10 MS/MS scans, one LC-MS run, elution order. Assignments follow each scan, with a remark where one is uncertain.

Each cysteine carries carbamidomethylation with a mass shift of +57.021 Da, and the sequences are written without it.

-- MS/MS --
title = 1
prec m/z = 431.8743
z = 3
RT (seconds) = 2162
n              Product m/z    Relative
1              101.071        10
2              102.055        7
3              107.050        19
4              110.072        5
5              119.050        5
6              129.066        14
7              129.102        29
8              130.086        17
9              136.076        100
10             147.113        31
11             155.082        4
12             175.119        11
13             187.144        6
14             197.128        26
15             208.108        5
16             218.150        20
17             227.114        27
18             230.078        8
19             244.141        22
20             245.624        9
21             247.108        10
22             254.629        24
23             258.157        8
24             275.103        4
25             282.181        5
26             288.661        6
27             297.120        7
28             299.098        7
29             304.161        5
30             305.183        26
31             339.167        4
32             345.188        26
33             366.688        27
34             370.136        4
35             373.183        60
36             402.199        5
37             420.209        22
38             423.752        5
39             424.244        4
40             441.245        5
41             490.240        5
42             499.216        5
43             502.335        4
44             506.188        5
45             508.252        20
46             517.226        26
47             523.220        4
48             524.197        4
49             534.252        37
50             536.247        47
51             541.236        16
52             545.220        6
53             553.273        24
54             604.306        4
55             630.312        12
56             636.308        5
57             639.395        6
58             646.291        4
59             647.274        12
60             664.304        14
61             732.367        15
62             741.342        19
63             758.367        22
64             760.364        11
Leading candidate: SREYQLN(-nh3)DSAK [0.55]
Ion assignments: {"136.08": "Y immonium", "373.18": "b3", "536.25": "b4", "534.25": "int. EYQL", "147.11": "y1", "129.10": "y1-H2O", "227.11": "b2-NH3", "345.19": "a3", "517.23": "y5", "305.18": "y3", "758.37": "y7", "244.14": "b2", "420.21": "y4", "508.25": "a4", "218.15": "y2", "741.34": "y7-NH3", "130.09": "y1-NH3", "664.30": "b5", "647.27": "b5-NH3", "630.31": "y6", "760.36": "b6-NH3", "101.07": "Q immonium", "102.06": "E immonium", "499.22": "y5-H2O", "402.20": "y4-H2O", "636.31": "a5", "646.29": "b5-H2O", "339.17": "int. QLN(-nh3)"}

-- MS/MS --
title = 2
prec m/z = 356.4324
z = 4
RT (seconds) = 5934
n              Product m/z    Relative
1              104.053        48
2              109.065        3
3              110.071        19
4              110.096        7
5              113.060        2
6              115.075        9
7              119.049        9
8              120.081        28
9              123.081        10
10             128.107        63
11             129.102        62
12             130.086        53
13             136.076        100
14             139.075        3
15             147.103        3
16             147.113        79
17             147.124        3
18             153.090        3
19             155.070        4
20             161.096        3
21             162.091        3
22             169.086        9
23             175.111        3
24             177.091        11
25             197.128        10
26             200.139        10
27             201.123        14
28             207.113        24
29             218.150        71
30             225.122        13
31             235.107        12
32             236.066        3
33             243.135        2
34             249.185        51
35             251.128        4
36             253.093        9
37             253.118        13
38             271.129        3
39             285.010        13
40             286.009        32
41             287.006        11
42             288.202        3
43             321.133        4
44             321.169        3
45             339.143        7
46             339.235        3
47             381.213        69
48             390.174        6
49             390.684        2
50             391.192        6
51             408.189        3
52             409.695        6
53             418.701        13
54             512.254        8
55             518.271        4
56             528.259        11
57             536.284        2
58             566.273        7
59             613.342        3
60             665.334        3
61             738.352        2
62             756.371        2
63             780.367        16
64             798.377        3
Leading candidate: (ac)-LDHKFDLMYAK [0.90]
Chemical formula: C66H99N15O18S
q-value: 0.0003
Ion assignments: {"136.08": "Y immonium", "147.11": "y1", "218.15": "y2", "381.21": "y3", "128.11": "a1", "129.10": "y1-H2O", "130.09": "y1-NH3", "104.05": "M immonium", "120.08": "F immonium", "207.11": "int. YA-CO", "110.07": "H immonium", "780.37": "b6-H2O", "201.12": "y2-NH3", "253.12": "b2-H2O", "235.11": "int. YA", "528.26": "int. DHKF", "200.14": "y2-H2O", "253.09": "int. DH", "512.25": "y4", "390.17": "b3-H2O", "518.27": "b4-H2O", "408.19": "b3", "271.13": "b2", "665.33": "b5-H2O", "798.38": "b6", "390.68": "b6-H2O++", "536.28": "b4", "243.14": "a2"}

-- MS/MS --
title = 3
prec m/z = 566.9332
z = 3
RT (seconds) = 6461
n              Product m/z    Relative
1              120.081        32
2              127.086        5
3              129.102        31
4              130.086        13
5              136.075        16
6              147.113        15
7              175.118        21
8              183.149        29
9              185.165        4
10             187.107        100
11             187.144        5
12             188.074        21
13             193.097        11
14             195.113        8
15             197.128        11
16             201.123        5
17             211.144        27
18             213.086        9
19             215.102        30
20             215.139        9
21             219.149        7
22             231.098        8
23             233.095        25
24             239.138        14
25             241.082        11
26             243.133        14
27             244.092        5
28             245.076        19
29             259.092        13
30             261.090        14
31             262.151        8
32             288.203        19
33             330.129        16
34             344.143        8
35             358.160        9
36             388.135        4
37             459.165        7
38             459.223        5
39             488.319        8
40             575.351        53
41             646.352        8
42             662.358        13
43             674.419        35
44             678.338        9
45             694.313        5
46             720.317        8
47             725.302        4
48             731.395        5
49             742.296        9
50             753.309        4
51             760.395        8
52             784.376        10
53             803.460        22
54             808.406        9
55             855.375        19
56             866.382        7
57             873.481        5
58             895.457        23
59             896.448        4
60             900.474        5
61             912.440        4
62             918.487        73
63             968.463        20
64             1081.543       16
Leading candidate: MEEEVLLLEDQNSK + a sodium ion in place of a proton (+21.982 Da) (site open) [0.40]
Ion assignments: {"129.10": "y1-H2O", "233.10": "a2", "968.46": "y8", "855.38": "y7", "1081.54": "y9", "147.11": "y1", "261.09": "b2", "130.09": "y1-NH3", "784.38": "y13++", "742.30": "y6", "459.22": "y4-NH3"}

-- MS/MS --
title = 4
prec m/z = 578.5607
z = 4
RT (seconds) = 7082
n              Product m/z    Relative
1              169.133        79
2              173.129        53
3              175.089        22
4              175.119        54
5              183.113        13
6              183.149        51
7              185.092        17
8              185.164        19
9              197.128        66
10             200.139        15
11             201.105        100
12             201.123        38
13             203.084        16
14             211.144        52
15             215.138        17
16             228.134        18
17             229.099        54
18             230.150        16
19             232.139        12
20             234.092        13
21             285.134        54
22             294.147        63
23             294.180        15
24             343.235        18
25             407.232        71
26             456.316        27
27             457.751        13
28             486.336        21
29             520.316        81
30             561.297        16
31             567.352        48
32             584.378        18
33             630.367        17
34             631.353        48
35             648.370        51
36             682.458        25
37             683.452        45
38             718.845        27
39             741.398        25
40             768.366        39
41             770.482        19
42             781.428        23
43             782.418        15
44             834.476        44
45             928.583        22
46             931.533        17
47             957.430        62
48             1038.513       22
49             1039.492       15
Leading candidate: LPMASSLEHGKDLPSVQLLM(ox)K via the M+1 peak [0.90]
Chemical formula: C101H172N26O31S2
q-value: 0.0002
Ion assignments: {"520.32": "y4", "407.23": "y3", "294.15": "y2", "211.14": "b2", "648.37": "y5", "183.15": "a2", "631.35": "y5-NH3", "834.48": "y7", "456.32": "y4-CH4SO", "741.40": "y13++", "584.38": "y5-CH4SO", "343.24": "y3-CH4SO", "931.53": "y8", "230.15": "y2-CH4SO", "457.75": "y8-NH3++"}

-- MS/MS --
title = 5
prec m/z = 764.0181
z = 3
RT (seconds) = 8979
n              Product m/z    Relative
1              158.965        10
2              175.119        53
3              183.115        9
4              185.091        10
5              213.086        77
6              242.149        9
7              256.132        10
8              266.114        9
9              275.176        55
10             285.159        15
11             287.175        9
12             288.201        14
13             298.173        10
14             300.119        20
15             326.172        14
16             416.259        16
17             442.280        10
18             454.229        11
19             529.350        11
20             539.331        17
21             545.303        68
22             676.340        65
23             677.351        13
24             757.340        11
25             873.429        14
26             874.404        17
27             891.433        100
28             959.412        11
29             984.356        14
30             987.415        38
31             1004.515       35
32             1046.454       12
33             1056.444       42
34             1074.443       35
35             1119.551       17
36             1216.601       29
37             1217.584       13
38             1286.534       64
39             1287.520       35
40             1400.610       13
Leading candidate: (ac)-IFCCHGGLSPDLQSMEQIR [0.70]
Ion assignments: {"891.43": "y7", "213.09": "int. PD", "545.30": "y4", "676.34": "y5", "1286.53": "b11", "275.18": "a2", "175.12": "y1", "1056.44": "b9-H2O", "987.42": "b8", "1004.52": "y8", "1074.44": "b9", "1216.60": "y10", "300.12": "int. SPD", "1119.55": "y9", "874.40": "y7-NH3", "416.26": "y3", "285.16": "b2-H2O", "326.17": "int. PDL", "873.43": "y7-H2O", "288.20": "y2", "1046.45": "a9", "454.23": "int. PDLQ", "298.17": "int. LSP", "185.09": "int. SP", "242.15": "int. LQ"}

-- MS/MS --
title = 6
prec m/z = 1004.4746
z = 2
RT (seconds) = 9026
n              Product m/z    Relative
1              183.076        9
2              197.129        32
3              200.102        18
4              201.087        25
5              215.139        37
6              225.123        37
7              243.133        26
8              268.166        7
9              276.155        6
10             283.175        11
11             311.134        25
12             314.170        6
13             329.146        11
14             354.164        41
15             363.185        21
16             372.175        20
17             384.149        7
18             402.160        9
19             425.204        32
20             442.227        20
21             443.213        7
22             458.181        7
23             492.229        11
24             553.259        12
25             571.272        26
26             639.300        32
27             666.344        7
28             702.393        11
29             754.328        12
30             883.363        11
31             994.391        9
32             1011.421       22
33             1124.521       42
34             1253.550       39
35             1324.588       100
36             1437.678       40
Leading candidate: ELQ(deam)AQIAELQEDFESEK [0.99]
Chemical formula: C86H134N20O35
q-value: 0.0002
Ion assignments: {"1324.59": "y11", "1124.52": "y9", "354.16": "b3-H2O", "1437.68": "y12", "1253.55": "y10", "215.14": "a2", "225.12": "b2-H2O", "425.20": "b4-H2O", "639.30": "y5", "243.13": "b2", "571.27": "b5", "201.09": "int. Q(deam)A", "1011.42": "y8", "363.19": "y3", "372.18": "b3", "442.23": "int. LQ(deam)AQ", "200.10": "int. AQ", "553.26": "b5-H2O", "754.33": "y6", "492.23": "y4", "883.36": "y7", "329.15": "int. Q(deam)AQ", "994.39": "y8-NH3", "666.34": "b6-H2O", "443.21": "b4", "314.17": "int. LQ(deam)A", "276.16": "y2"}

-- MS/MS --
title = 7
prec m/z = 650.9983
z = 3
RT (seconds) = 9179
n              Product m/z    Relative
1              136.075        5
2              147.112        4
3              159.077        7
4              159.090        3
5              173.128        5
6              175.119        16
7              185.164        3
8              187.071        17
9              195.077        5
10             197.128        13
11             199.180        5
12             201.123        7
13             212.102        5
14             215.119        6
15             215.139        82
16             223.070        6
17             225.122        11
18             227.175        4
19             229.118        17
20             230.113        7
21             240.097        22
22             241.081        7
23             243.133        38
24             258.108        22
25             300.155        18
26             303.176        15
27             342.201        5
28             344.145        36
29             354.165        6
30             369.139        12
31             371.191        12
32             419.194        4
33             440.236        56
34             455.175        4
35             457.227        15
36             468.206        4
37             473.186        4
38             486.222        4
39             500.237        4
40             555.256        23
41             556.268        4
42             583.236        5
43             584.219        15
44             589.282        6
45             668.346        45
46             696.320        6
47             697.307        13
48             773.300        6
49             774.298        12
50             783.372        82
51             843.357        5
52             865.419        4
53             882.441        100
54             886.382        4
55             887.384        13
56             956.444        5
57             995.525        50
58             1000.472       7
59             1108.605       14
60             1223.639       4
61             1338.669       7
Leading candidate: LQ(deam)QELDDLLVDLDHQR [0.95]
Chemical formula: C83H135N23O31
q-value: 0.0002
Ion assignments: {"882.44": "y7", "783.37": "y6", "215.14": "a2", "440.24": "y3", "995.53": "y8", "668.35": "y5", "243.13": "b2", "344.15": "int. LDD", "555.26": "y4", "258.11": "int. Q(deam)Q", "229.12": "int. LD", "175.12": "y1", "303.18": "y2", "457.23": "int. LDDL", "1108.61": "y9", "371.19": "b3", "225.12": "b2-H2O", "201.12": "int. LD-CO", "230.11": "int. Q(deam)Q-CO", "1338.67": "y11", "354.17": "b3-NH3", "956.44": "b8", "199.18": "int. LL-CO", "342.20": "int. DLL", "486.22": "int. QELD", "1223.64": "y10", "473.19": "int. ELDD", "227.18": "int. LL", "865.42": "y7-NH3", "500.24": "b4"}

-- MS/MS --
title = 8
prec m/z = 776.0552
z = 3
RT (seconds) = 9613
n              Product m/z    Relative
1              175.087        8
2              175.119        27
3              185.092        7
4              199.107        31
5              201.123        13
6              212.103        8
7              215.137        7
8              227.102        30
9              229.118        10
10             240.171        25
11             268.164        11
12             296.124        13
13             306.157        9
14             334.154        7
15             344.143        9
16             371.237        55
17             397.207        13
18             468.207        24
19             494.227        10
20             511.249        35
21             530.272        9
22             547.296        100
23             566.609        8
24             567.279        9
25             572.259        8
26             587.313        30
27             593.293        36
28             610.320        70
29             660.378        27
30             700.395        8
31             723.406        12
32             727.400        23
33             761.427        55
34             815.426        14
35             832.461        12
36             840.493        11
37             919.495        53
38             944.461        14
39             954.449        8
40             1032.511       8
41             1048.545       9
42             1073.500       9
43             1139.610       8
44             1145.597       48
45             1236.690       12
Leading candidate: (+26)-QLENVLDDLDPESATLPAGFR [0.90]
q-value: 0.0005
Ion assignments: {"547.30": "y5", "610.32": "b5", "761.43": "y7", "919.50": "y9", "1145.60": "y11", "593.29": "b5-NH3", "511.25": "b4", "199.11": "int. PE-CO", "227.10": "int. PE", "660.38": "y6", "175.12": "y1", "240.17": "a2", "815.43": "y8-NH3", "397.21": "b3", "201.12": "int. LD-CO", "832.46": "y8", "723.41": "b6", "268.16": "b2", "494.23": "b4-NH3", "229.12": "int. LD", "344.14": "int. LDD", "530.27": "y5-NH3", "1048.55": "y10", "215.14": "int. TL"}

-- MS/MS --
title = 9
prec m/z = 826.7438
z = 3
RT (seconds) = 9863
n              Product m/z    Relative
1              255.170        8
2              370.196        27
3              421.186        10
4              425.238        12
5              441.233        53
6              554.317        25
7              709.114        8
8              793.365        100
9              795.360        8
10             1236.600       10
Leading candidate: (ac)-VLDALFPCVQGGTTAIPGAFGCGK [0.40]
Ion assignments: {"793.37": "y8", "441.23": "b4", "370.20": "b3", "554.32": "b5", "421.19": "y4", "1236.60": "y13", "255.17": "b2"}

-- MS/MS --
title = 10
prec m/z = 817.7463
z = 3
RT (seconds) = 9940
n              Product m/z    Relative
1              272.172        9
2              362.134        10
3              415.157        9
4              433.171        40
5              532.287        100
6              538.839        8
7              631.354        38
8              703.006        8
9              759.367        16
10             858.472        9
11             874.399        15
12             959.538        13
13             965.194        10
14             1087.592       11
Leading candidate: (ac)-FDGALNVDLTEFQTNLVPYPR [0.90]
Chemical formula: C112H167N27O35
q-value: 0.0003
Ion assignments: {"532.29": "y4", "433.17": "b4", "631.35": "y5", "759.37": "b7", "874.40": "b8", "959.54": "y8", "1087.59": "y9", "362.13": "b3", "415.16": "b4-H2O", "272.17": "y2", "858.47": "y7"}

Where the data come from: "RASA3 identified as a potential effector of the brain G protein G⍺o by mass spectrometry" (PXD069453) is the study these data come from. Sample origin: Mus musculus. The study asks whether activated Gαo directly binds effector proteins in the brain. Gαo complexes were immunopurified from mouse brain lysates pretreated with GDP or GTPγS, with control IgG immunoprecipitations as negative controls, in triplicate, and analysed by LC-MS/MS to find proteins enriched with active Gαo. Whole brain lysate pretreated with GDP or GTPγS; anti-Gαo or control IgG crosslinked-bead IP; short SDS-PAGE gel plug, in-gel trypsin digestion; nanoACQUITY UPLC C18, Q Exactive Plus DDA HCD. Experimental condition: material: whole brain lysate immunoprecipitate; treatment: anti-Gαo IP, GTPγS; dose: 100 µM nucleotide; extract: gel plug in-gel tryptic digest. The enzyme used for digestion was trypsin. MS/MS acquired on Q Exactive Plus.